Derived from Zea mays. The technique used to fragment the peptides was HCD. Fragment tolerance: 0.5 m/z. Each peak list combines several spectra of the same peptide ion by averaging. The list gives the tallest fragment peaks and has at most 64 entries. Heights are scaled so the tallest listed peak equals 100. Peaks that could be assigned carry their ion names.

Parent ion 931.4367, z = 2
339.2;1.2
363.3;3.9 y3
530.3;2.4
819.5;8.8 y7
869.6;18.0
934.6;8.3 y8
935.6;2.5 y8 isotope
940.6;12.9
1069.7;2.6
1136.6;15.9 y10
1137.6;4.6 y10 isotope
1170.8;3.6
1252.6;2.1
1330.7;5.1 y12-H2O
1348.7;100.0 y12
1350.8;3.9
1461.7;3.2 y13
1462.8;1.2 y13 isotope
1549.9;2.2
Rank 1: AIESLPDSDDEDVLTSR - 0.90
Formula: C76H124N20O34 | Calculated monoisotopic mass: 1860.8589 Da | Share of listed intensity explained: 76% | Cleavages seen: 6 of 16